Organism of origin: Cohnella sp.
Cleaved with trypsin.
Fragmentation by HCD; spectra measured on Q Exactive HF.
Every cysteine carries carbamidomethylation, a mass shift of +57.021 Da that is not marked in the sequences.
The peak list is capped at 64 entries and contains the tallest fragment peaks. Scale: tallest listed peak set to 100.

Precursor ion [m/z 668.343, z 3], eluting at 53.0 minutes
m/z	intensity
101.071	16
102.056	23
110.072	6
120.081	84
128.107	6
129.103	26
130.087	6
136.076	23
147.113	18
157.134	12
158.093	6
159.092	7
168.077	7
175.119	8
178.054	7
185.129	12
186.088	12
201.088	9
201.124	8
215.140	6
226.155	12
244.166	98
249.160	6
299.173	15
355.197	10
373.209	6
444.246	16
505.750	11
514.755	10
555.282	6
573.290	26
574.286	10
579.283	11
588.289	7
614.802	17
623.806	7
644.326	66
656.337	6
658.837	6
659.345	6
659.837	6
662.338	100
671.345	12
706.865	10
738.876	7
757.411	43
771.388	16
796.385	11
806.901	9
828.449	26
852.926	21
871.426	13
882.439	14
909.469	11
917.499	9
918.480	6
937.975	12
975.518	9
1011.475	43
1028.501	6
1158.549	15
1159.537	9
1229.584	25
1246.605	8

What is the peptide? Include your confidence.
EGLLSRNEEFALAEAEPK (confidence 99%)

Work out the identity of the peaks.
a1 = 102.056, immonium F = 120.081, y1-H2O = 129.103, y1-NH3 = 130.087, y1 = 147.113, internal-AL-CO = 157.134, internal-AL = 185.129, internal-AE = 201.088, internal-LS = 201.124, y2-H2O = 226.155, y2 = 244.166, y3-H2O = 355.197, y3 = 373.209, y4 = 444.246, b9-H2O^2 = 505.750, b9^2 = 514.755, y5-H2O = 555.282, y5 = 573.290, b10-H2O^2 = 579.283, b10^2 = 588.289, b11-H2O^2 = 614.802, b11^2 = 623.806, y6 = 644.326, parent-H2O^3 = 662.338, b12-H2O^2 = 671.345, b13-H2O^2 = 706.865, y7 = 757.411, b14-H2O^2 = 771.388, b15-H2O^2 = 806.901, y8 = 828.449, b16-H2O^2 = 871.426, b8-NH3 = 882.439, y9 = 975.518, b9-NH3 = 1011.475, b9 = 1028.501, b10-NH3 = 1158.549, b11-NH3 = 1229.584, b11 = 1246.605

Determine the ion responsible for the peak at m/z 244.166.
mz=244.166; ion=y2; description=the last 2 residues (PK), charge 1+

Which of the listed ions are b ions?
b9, b10 and b11.